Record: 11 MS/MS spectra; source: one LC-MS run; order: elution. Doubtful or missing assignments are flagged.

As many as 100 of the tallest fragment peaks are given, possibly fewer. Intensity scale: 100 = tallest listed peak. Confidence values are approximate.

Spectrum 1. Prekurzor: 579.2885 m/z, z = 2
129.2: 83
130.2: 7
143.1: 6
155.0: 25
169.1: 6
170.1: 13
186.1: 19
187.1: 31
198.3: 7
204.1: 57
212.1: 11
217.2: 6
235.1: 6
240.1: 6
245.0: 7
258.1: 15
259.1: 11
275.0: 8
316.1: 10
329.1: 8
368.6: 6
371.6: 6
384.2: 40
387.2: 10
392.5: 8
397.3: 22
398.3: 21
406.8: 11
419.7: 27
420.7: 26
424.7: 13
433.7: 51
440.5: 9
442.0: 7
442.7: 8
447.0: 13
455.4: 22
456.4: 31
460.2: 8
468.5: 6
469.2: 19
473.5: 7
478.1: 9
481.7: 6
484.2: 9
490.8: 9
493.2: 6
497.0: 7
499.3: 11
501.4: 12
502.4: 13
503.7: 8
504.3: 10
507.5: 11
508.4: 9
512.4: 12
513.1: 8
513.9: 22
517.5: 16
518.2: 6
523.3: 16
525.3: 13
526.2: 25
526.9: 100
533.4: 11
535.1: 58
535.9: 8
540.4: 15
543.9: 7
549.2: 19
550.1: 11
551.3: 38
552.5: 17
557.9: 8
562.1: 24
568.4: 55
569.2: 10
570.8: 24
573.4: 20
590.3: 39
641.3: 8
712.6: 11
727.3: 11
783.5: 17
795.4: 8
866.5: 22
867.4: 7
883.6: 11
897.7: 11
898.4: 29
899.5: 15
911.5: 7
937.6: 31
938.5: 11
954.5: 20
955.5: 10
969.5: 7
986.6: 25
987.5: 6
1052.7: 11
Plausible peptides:
#1 K[+43.0058]SATHPFAANA [uncertain]
#2 [+43.0058]-KSATHPFAANA [outside chance]
The site of the modification is ambiguous.
Neutral mass: 1156.562 Da
Peak identities for the leading candidate: 186.1 is y2-H2O, 204.1 is y2, 275.0 is y3, 329.1 is y4-NH3, 493.2 is y5, 535.1 is b10++, 551.3 is b5-NH3, 568.4 is b5, 569.2 is b5 13C, 590.3 is y6, 727.3 is y7, 795.4 is b7-NH3, 866.5 is b8-NH3, 867.4 is b8-NH3 13C, 883.6 is b8, 954.5 is b9, 955.5 is b9 13C, 969.5 is y10-NH3, 986.6 is y10, 987.5 is y10 13C

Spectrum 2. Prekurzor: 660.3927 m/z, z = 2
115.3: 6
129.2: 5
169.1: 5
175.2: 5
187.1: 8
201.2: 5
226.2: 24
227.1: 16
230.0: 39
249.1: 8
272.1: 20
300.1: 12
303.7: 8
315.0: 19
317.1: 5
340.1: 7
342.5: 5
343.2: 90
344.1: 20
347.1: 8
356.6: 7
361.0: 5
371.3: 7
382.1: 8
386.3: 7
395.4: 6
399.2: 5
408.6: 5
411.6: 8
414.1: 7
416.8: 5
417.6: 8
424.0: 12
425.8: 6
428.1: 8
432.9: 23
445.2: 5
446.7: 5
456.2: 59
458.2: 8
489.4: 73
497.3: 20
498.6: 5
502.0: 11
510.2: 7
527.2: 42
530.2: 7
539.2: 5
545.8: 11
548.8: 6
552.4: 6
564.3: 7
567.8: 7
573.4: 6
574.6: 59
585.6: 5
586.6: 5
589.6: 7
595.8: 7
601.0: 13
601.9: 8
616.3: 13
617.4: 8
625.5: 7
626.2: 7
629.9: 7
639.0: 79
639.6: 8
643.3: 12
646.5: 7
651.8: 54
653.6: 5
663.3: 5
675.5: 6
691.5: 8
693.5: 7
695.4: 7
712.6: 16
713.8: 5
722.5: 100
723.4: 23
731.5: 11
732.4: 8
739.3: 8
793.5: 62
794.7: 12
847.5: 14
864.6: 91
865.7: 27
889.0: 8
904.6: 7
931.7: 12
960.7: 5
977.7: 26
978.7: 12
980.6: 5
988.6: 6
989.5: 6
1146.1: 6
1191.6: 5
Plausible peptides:
#1 [+43.0058]-EGLIAAPKPKPR [probable]
Modifications: carbamylation on the N-terminus; Formula: C59H102N18O16; Backbone bonds with an ion: 10 of 11; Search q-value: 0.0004; Neutral mass: 1318.771 Da
Peak identities: 175.2 is y1, 230.0 is b2, 272.1 is y2, 315.0 is a3, 343.2 is b3, 382.1 is y3-H2O, 428.1 is a4, 432.9 is y8++, 456.2 is b4, 489.4 is y9++, 497.3 is y4, 527.2 is b5, 545.8 is y10++, 574.6 is y11++, 651.8 is precursor-H2O++, 695.4 is b7, 722.5 is y6, 723.4 is y6 13C, 793.5 is y7, 847.5 is y8-NH3, 864.6 is y8, 865.7 is y8 13C, 977.7 is y9, 978.7 is y9 13C

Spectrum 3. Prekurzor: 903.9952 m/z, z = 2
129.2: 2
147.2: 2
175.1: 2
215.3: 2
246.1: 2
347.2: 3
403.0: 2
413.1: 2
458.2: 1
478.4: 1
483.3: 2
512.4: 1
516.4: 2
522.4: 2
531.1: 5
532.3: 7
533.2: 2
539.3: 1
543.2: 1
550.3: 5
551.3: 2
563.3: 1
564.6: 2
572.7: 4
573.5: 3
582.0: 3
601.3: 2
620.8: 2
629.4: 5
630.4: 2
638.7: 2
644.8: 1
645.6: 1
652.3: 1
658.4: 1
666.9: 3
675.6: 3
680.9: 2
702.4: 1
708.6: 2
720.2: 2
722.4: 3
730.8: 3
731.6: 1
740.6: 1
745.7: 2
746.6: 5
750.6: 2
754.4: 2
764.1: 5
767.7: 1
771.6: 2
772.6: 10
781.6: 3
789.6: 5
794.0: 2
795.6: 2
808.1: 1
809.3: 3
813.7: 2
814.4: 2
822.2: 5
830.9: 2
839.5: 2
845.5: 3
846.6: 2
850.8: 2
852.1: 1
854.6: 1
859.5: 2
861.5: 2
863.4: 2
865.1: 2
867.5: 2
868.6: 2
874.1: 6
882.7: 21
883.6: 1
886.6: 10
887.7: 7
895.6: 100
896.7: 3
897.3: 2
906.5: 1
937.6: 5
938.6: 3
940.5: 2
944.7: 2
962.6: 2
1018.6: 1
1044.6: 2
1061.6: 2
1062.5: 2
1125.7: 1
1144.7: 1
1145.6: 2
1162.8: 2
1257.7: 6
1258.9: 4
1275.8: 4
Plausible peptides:
#1 [+43.0058]-RVNHPSEVVTIGQTVK [uncertain]
Neutral mass: 1805.976 Da
Peak identities: 147.2 is y1, 347.2 is y3, 413.1 is b3, 550.3 is b4, 551.3 is b4 13C, 746.6 is y7, 772.6 is b14-H2O++, 845.5 is y8, 846.6 is y8 13C, 1044.6 is b9-NH3, 1061.6 is b9, 1145.6 is b10-NH3, 1275.8 is b11

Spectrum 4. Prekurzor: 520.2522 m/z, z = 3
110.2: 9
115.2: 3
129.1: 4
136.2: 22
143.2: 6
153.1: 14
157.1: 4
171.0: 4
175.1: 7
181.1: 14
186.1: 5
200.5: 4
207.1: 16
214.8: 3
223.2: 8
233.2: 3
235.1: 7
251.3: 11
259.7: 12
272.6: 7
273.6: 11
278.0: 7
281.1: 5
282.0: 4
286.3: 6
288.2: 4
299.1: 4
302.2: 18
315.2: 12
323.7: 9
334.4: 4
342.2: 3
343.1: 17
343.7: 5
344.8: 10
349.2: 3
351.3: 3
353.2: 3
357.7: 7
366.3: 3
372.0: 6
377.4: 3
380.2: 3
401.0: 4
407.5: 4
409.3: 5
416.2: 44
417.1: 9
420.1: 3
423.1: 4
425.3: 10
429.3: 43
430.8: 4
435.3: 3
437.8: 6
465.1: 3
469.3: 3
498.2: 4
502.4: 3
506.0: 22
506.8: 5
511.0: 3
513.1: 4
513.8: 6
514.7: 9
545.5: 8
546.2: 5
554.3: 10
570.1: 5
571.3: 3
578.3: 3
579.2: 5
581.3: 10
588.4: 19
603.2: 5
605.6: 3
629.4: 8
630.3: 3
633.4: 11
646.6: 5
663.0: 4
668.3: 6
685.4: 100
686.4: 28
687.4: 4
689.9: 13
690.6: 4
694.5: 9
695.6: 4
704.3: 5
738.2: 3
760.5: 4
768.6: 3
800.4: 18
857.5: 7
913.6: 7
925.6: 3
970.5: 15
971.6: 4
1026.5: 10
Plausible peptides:
#1 [+43.0058]-HLGTHGLDPYSYR [probable]
Modifications: carbamylation on the N-terminus; Formula: C69H99N21O21; Backbone bonds with an ion: 11 of 12; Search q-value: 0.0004; Neutral mass: 1557.735 Da
Peak identities: 110.2 is immonium H, 136.2 is immonium Y, 153.1 is a1, 157.1 is y1-H2O, 175.1 is y1, 181.1 is b1, 315.2 is b6-H2O++ or b6-NH3++, 323.7 is b6++, 343.1 is y5++, 351.3 is b3, 425.3 is y3, 437.8 is b8++, 514.7 is precursor-H2O+++, 554.3 is y9++, 588.4 is y4, 633.4 is y11++, 685.4 is y5, 686.4 is y5 13C, 689.9 is y12++, 800.4 is y6, 970.5 is y8

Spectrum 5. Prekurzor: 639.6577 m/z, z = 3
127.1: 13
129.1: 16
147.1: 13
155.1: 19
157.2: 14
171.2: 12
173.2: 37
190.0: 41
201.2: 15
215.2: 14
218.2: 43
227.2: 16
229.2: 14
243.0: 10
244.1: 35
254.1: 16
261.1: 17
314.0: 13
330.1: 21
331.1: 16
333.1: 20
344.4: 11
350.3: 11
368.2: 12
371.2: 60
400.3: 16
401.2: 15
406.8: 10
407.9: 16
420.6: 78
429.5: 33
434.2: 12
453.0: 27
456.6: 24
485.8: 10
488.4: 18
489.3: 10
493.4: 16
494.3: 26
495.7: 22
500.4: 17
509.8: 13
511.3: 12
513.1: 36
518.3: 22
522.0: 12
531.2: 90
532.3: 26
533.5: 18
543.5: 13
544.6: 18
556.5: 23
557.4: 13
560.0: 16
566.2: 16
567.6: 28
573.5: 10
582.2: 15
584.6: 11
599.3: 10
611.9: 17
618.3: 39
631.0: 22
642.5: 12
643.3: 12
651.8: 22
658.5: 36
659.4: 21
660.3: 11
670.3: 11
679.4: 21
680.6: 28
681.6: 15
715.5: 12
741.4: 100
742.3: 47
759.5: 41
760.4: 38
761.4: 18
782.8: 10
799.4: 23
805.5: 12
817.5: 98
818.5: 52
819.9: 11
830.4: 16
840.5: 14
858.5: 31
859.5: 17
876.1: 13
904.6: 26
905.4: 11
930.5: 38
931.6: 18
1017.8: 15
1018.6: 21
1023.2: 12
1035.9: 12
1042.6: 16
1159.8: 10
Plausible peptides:
#1 [+43.0058]-GGKSDVATVELGTQPTDAK [uncertain]
#2 GGK[+43.0058]SDVATVELGTQPTDAK [outside chance]
The site of the modification is ambiguous.
Neutral mass: 1915.951 Da
Peak identities for the leading candidate: 147.1 is y1, 201.2 is y2-NH3, 218.2 is y2, 333.1 is y3, 429.5 is b9++, 434.2 is y4, 494.3 is b10++, 531.2 is y5, 532.3 is y5 13C, 659.4 is y6, 660.3 is y6 13C, 715.5 is y14++, 741.4 is b8-H2O, 742.3 is b8-H2O 13C, 759.5 is b8, 760.4 is y7, 761.4 is y7 13C, 799.4 is y8-H2O, 817.5 is y8, 818.5 is y8 13C, 840.5 is b9-H2O, 858.5 is b9, 859.5 is b9 13C, 930.5 is y9, 931.6 is y9 13C

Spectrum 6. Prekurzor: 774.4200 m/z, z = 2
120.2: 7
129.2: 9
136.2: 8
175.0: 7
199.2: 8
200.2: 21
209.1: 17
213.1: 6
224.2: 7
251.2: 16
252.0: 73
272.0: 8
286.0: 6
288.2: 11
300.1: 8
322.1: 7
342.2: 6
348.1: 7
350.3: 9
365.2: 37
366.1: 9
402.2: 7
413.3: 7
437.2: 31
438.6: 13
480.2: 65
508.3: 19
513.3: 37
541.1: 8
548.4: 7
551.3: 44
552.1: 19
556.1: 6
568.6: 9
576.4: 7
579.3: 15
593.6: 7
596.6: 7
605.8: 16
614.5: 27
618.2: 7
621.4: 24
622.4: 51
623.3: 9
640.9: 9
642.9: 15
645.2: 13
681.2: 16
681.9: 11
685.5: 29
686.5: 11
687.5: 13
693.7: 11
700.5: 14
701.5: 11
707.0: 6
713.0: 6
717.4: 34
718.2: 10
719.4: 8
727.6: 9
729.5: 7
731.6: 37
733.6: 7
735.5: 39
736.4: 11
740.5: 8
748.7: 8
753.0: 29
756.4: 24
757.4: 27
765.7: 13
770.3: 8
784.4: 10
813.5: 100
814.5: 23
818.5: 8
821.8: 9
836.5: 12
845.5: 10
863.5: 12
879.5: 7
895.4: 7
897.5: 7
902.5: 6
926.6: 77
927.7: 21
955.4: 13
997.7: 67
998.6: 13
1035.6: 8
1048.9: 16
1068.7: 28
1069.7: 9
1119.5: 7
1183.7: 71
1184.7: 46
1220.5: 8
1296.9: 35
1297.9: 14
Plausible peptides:
#1 [+43.0058]-AHLDAALGAATPIQR [probable]
Modifications: carbamylation on the N-terminus; Formula: C66H110N22O21; Backbone bonds with an ion: 11 of 14; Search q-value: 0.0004; Neutral mass: 1546.825 Da
Peak identities: 175.0 is y1, 224.2 is a2, 252.0 is b2, 365.2 is b3, 366.1 is b3 13C, 480.2 is b4, 513.3 is y4, 551.3 is b5, 552.1 is b5 13C, 614.5 is y5, 622.4 is b6, 623.3 is b6 13C, 685.5 is y6, 686.5 is y6 13C, 717.4 is y14++ or b7-H2O, 735.5 is b7, 736.4 is b7 13C, 756.4 is y7, 765.7 is precursor-H2O++, 813.5 is y8, 814.5 is y8 13C, 845.5 is b9-H2O, 863.5 is b9, 926.6 is y9, 927.7 is y9 13C, 997.7 is y10, 998.6 is y10 13C, 1035.6 is b11, 1068.7 is y11, 1069.7 is y11 13C, 1183.7 is y12, 1184.7 is y12 13C, 1296.9 is y13, 1297.9 is y13 13C

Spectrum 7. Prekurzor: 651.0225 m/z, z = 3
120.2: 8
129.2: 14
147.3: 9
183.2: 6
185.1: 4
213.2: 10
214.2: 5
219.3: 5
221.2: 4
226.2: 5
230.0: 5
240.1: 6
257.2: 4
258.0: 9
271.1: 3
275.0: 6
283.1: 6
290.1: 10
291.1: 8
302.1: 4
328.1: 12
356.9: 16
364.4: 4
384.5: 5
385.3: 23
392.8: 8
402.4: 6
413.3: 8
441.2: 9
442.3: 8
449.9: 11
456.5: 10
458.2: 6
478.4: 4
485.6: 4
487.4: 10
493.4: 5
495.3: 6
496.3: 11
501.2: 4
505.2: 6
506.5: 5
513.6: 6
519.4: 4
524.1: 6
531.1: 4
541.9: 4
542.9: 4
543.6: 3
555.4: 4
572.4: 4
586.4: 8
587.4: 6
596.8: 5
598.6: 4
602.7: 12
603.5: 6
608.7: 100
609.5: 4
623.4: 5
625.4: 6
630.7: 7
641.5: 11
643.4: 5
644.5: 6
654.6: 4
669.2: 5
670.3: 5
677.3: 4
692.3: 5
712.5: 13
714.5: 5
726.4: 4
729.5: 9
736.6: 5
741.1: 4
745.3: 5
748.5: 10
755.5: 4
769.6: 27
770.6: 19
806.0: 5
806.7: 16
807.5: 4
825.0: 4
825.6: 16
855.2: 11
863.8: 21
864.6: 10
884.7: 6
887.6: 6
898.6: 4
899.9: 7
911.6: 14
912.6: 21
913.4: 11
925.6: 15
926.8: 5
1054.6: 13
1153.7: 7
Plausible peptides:
#1 GAPDDLTKLN[+0.9840]GVGPQLVQK [probable]
Modifications: deamidation on N10; Formula: C85H143N23O29; Backbone bonds with an ion: 11 of 18; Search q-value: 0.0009; Neutral mass: 1950.046 Da
Peak identities: 129.2 is b2, 147.3 is y1, 226.2 is b3, 257.2 is y2-H2O, 356.9 is y6++, 385.3 is y7++, 456.5 is b9++, 487.4 is y4, 608.7 is y17+++, 641.5 is y12++, 670.3 is b7, 712.5 is y6, 748.5 is y14++, 769.6 is y7, 863.8 is y16++, 911.6 is b9, 925.6 is y9, 926.8 is y9 13C, 1153.7 is y11

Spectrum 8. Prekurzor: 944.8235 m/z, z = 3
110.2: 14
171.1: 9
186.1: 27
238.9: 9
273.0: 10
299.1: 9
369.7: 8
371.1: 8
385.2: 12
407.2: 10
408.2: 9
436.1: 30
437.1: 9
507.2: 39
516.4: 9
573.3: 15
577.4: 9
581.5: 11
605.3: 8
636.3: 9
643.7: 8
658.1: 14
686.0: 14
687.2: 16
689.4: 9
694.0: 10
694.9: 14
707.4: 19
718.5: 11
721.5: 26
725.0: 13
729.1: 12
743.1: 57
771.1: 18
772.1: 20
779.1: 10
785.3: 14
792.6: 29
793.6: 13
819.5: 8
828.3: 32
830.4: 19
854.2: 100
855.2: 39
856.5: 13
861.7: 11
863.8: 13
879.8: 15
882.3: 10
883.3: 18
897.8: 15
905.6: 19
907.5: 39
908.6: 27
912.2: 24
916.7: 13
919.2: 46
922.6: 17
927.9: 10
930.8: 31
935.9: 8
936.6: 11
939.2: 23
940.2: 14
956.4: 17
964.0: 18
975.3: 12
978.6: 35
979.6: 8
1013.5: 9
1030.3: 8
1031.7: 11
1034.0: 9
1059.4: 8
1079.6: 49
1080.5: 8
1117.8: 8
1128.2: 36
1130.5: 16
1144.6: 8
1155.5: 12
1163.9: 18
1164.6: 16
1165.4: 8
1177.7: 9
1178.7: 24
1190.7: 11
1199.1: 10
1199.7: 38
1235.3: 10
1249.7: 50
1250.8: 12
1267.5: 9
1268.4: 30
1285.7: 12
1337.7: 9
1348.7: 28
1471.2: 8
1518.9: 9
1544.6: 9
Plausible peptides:
#1 [+43.0058]-AALHAATEIGAQHGLVAVTAGNYGGNLGR [uncertain]
Neutral mass: 2831.449 Da
Peak identities: 110.2 is immonium H, 186.1 is b2, 507.2 is b5, 516.4 is y5, 573.3 is y6, 658.1 is b13++, 743.1 is b15++, 792.6 is b16++, 828.3 is b17++ or y17++, 907.5 is y9, 908.6 is y9 13C, 919.2 is b19-H2O++ or y19-H2O++, 927.9 is y19++ or b19++, 939.2 is precursor-H2O+++, 978.6 is b10 or y10, 1079.6 is y11, 1080.5 is y11 13C, 1128.2 is y23++, 1130.5 is b23++, 1163.9 is y24++, 1177.7 is b12, 1178.7 is y12, 1199.1 is y25++, 1249.7 is y13, 1250.8 is y13 13C, 1348.7 is y14, 1518.9 is y16

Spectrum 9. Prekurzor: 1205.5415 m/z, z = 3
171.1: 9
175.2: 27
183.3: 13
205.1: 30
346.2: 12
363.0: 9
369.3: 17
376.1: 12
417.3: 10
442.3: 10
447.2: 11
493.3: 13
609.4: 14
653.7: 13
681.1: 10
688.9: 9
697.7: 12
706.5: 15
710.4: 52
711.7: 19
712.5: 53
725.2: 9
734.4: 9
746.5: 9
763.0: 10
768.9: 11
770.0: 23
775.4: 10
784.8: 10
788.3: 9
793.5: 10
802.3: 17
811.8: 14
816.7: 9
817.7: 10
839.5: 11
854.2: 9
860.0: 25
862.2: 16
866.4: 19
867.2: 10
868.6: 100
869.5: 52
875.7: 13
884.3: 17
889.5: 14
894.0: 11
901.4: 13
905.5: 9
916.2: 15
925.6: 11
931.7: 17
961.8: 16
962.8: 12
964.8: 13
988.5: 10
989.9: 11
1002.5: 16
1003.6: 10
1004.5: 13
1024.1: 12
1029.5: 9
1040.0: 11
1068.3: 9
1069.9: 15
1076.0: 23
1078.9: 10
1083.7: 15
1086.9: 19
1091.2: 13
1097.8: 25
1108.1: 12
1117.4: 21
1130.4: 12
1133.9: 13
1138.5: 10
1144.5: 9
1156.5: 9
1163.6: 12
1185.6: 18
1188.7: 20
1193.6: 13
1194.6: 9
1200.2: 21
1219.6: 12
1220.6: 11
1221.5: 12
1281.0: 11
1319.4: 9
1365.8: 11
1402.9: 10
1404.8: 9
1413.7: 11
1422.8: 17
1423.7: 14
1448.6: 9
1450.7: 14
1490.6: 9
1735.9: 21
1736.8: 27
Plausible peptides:
#1 FGADPYHTGFQLDSTELPTN[+0.9840]GFTDYEGGNLGHR [probable]
Modifications: deamidation on N20; Formula: C160H224N42O55; Backbone bonds with an ion: 16 of 32; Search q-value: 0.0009; Neutral mass: 3613.603 Da
Peak identities: 175.2 is y1, 205.1 is b2, 369.3 is y3, 710.4 is y7, 768.9 is b14++, 788.3 is b7, 839.5 is y8, 868.6 is y16++, 889.5 is b8, 989.9 is y18++, 1002.5 is y9, 1003.6 is y9 13C, 1083.7 is y20++, 1117.4 is y10, 1221.5 is b11, 1365.8 is y12, 1422.8 is y13, 1423.7 is y13 13C, 1735.9 is y16, 1736.8 is y16 13C

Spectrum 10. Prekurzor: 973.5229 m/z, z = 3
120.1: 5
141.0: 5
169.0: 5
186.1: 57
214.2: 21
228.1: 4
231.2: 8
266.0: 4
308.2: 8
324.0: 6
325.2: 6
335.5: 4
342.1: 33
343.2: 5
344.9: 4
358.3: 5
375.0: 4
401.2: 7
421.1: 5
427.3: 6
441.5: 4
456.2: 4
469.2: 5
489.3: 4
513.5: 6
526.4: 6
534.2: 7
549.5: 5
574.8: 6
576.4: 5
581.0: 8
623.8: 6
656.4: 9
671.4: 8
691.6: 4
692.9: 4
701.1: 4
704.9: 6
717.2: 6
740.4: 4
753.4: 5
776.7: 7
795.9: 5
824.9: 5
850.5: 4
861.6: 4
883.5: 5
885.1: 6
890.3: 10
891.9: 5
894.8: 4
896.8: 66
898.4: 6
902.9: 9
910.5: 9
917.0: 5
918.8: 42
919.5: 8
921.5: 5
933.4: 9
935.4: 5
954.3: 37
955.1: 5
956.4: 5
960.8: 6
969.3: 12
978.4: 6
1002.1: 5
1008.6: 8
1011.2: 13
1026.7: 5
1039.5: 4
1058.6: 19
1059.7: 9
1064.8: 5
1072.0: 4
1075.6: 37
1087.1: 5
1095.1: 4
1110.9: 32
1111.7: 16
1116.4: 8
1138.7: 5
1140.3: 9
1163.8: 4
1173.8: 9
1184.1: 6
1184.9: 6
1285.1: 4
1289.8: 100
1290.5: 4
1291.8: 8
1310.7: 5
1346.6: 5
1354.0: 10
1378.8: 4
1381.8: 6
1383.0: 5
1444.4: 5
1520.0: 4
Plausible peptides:
#1 NVQPLFAELAGGGLAVAHN[+0.9840]GNLTNALSIR [probable]
#2 NVQPLFAELAGGGLAVAHNGN[+0.9840]LTNALSIR [outside chance]
The site of the modification is ambiguous.
Modifications: deamidation on N19; Formula: C128H208N38O40; Backbone bonds with an ion: 12 of 28; Neutral mass: 2917.547 Da
Peak identities for the leading candidate: 120.1 is immonium F, 186.1 is a2, 214.2 is b2, 325.2 is b3-NH3, 342.1 is b3, 671.4 is a6, 753.4 is b7-NH3, 861.6 is y17++, 890.3 is y18++, 902.9 is y27+++, 918.8 is y19++, 954.3 is y20++, 1058.6 is y10, 1059.7 is y10 13C, 1110.9 is y23++, 1140.3 is b11, 1173.8 is y11, 1184.1 is y24++, 1310.7 is y12, 1381.8 is y13

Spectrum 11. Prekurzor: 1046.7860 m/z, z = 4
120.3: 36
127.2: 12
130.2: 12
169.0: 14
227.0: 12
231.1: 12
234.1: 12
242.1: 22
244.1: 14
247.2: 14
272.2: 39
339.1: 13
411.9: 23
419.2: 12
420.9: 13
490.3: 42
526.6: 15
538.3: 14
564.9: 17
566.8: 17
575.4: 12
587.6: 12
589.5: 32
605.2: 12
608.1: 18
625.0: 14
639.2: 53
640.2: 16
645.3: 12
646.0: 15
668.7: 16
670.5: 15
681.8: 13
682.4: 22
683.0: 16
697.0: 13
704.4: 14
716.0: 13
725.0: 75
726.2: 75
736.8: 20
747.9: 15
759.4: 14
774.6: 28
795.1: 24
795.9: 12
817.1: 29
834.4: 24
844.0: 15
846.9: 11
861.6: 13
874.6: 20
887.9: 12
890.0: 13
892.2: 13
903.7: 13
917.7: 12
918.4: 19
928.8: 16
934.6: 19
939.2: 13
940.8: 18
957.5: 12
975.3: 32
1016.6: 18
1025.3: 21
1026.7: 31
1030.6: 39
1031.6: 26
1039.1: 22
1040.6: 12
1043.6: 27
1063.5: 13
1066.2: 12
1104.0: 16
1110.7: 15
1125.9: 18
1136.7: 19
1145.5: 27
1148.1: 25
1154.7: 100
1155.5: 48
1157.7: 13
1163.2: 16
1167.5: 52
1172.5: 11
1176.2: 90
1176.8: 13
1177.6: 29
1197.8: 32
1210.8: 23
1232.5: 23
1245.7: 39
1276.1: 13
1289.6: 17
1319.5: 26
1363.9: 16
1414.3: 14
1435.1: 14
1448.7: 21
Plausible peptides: no confident match
Neutral mass: 4183.115 Da

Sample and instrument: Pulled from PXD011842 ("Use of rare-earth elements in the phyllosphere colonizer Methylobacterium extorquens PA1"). Organism(s): Methylorubrum extorquens PA1. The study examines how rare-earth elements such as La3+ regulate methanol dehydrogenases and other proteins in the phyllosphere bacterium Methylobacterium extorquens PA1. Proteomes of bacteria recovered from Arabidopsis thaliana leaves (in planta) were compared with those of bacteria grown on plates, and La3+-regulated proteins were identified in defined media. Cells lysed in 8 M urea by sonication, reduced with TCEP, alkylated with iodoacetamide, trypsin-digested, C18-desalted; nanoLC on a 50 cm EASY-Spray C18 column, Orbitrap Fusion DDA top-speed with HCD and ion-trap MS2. Experimental condition: strain: PA1; material: bacterial cells. Proteins were digested with trypsin. Measured on Orbitrap Fusion (HCD). Expect fragment mass errors of up to 0.5 m/z.